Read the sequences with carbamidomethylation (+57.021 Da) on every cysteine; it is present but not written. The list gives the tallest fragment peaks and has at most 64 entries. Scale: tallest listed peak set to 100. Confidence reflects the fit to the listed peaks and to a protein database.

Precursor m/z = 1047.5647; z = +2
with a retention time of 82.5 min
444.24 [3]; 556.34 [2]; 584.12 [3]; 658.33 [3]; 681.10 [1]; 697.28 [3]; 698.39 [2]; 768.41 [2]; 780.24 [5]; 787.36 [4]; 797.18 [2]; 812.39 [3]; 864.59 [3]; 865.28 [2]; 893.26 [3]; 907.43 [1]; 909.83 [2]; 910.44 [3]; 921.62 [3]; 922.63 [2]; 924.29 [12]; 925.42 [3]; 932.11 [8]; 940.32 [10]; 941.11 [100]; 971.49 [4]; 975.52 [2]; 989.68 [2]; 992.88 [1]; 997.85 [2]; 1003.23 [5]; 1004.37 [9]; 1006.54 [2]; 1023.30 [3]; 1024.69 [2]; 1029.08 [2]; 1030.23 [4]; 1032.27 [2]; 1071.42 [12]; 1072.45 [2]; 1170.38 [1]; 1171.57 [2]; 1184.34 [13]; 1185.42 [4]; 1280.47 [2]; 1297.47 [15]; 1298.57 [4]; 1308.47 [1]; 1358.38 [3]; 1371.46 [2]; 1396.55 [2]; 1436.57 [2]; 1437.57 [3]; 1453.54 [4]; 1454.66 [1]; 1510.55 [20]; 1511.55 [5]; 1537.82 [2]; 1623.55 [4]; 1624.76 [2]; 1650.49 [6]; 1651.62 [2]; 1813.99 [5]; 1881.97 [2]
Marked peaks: [(444.24, "y(3)"), (658.33, "y(5)"), (787.36, "y(6)"), (924.29, "y(7)"), (1071.42, "y(8)"), (1184.34, "y(9)"), (1297.47, "y(10)"), (1453.54, "y(12)"), (1510.55, "y(13)"), (1623.55, "y(14)"), (812.39, "y(14)²⁺"), (941.11, "y(16)²⁺"), (584.12, "b(5)"), (797.18, "b(8)"), (910.44, "b(9)"), (1023.30, "b(10)"), (1170.38, "b(11)"), (1650.49, "b(15)"), (971.49, "b(17)²⁺"), (681.10, "b(7)-NH3"), (780.24, "b(8)-NH3"), (893.26, "b(9)-NH3"), (925.42, "y(7) isotope"), (1072.45, "y(8) isotope"), (1185.42, "y(9) isotope"), (1298.57, "y(10) isotope"), (1454.66, "y(12) isotope"), (1511.55, "y(13) isotope"), (1651.62, "b(15) isotope")]
Possible peptides: {"VNPCIGGVILFHETLYQK[Label:13C(6)]": "near certain"}
Molecular formula: C90[13C]6H150N24O26S
Precursor mass error: +3.5 ppm
Matched intensity: 72%
Backbone bonds with an ion: 12 of 17
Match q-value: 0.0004
Order taken from the database: V1-N2, P3-C4, G7-V8, T14-L15, Y16-Q17

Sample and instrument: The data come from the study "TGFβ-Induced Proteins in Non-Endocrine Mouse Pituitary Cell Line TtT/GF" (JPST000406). The sample derives from Mus musculus. Experimental condition: strain: TtT/GF; material: cultured cells; silac mix: vehicle (light) and SB431542 TGFβ receptor I inhibitor (heavy); fraction: fraction 15. The protease here was trypsin. Spectra from LTQ Orbitrap. The fragment scans are low resolution (about ±0.5 m/z).